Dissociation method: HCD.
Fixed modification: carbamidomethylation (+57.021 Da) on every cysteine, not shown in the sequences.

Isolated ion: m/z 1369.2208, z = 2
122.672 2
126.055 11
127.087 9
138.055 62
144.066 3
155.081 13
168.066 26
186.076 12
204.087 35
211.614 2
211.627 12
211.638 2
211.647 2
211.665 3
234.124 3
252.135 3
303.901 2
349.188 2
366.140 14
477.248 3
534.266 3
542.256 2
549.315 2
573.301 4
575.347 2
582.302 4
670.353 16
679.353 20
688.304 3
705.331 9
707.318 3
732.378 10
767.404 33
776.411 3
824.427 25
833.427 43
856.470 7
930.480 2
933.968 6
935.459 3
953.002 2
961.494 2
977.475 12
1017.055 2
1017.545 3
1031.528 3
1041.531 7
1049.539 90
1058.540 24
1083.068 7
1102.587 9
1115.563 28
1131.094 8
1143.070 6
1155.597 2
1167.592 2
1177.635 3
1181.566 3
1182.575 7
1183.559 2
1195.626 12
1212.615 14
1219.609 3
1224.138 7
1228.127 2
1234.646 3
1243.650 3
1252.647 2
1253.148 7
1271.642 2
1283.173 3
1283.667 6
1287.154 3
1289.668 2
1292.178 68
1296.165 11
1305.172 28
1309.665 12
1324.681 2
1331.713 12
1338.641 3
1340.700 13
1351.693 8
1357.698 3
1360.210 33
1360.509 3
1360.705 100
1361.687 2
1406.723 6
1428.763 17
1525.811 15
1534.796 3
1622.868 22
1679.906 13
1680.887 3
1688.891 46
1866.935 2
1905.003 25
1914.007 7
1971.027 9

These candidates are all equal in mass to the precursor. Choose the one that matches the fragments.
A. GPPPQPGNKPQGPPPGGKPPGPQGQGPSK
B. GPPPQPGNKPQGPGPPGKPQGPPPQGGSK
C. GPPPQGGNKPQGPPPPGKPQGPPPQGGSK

Answer: C

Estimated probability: 99%
Assigned peaks:
ion	m/z
y6	573.30
y7	670.35
y8	767.40
y9	824.43
y11	1049.54
y12	1177.64
y13	1234.65
y14	1331.71
y15	1428.76
y16	1525.81
y17	1622.87
y18	1679.91
y20	1905.00
y20++	953.00
y21++	1017.06
y23++	1102.59
y24++	1131.09
y26++	1243.65
y27++	1292.18
y28++	1340.70
b2	155.08
b3	252.14
b4	349.19
b5	477.25
b6	534.27
b8	705.33
b9	833.43
b10	930.48
b11	1058.54
b12	1115.56
b13	1212.62
b14	1309.67
b15	1406.72
b18	1688.89
b20	1914.01
b21	1971.03
b23++	1083.07
b25++	1195.63
b26++	1224.14
b27++	1252.65
b28++	1296.17
y10-NH3	935.46
y11-H2O	1031.53
y27-H2O++	1283.17
y27-NH3++	1283.67
b3-H2O	234.12
b8-NH3	688.30
b28-H2O++	1287.15
a2	127.09
precursor-H2O++	1360.21
precursor-NH3++	1360.71
int. PQGGNK	582.30